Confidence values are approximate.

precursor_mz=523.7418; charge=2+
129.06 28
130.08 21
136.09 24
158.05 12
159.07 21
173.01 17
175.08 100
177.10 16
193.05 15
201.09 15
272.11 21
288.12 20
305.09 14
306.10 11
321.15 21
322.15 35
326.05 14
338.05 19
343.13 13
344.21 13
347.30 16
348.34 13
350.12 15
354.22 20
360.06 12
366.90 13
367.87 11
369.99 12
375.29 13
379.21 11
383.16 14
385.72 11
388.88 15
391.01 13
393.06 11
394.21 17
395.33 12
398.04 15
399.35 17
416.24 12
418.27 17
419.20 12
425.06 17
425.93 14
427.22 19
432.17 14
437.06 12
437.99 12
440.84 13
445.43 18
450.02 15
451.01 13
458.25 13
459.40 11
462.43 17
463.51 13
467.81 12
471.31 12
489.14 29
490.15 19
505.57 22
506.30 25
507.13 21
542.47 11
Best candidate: LS(+79.97)LM(+15.99)PSFR [85%]; else LSLM(+15.99)PS(+79.97)FR [15%]
Too few site-determining ions to place the modification firmly.
PTMs: phosphorylation on S2 and oxidation on M4
Chemical formula: C43H72N11O15PS
Protein match: Putative methylesterase 13, chloroplastic (MES13, F4IE65)
Location: 36-43
Organism: Arabidopsis thaliana
Matched peaks (top candidate): y1 (175.08), y2 (322.15), y4 (506.30), b3 (394.21)

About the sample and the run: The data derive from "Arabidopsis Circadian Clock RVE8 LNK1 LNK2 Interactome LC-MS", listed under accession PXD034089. Sample: Arabidopsis thaliana. Sample details: material: seedlings; medium: half-strength Murashige and Skoog agar with 1% sucrose; setting: 12 h light:12 h dark, 22 °C; treatment: YFP-COR27 bait; genotype: 35S::YFP-COR27; time: ZT9. Data were collected on Orbitrap Fusion Lumos. Fragments were measured at unit resolution, so match them within 0.5 m/z.